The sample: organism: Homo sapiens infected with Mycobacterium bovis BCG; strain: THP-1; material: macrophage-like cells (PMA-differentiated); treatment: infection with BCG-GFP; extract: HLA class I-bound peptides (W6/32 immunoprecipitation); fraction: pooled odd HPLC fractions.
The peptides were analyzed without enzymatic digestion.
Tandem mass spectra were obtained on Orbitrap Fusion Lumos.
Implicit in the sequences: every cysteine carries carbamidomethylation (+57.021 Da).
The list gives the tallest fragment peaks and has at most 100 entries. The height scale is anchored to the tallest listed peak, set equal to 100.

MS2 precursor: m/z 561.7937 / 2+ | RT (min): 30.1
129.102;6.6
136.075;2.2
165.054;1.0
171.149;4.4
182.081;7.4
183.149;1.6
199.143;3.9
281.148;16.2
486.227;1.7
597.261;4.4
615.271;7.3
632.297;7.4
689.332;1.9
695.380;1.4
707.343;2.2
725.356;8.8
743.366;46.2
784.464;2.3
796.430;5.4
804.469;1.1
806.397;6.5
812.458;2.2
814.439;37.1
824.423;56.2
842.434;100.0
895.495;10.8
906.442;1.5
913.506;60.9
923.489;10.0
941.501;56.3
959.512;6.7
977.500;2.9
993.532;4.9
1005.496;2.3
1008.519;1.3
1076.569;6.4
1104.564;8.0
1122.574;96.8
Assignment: EAREEKVVY
Confidence: 99%
Calculated mass: 1121.5717 Da
Mass error: +1.0 ppm
Matched intensity: 87%
Backbone bonds with an ion: 6 of 8
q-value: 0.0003
Protein: Coiled-coil domain-containing protein 71L (CCDC71L, Q8N9Z2)
Residues: 34-42
Order not shown by the fragments: A2-E4
Assigned peaks: y(1)+ 182.081, y(2)+ 281.148, y(8)+ 993.532, b(4)+ 486.227, b(5)+ 615.271, b(6)+ 743.366, b(7)+ 842.434, b(8)+ 941.501, b(5)-H2O+ 597.261, b(6)-H2O+ 725.356, b(7)-H2O+ 824.423, b(8)-H2O+ 923.489, a(7)+ 814.439, a(8)+ 913.506, parent+ 1122.574, internal VV-CO 171.149, internal VV 199.143, Y immonium 136.075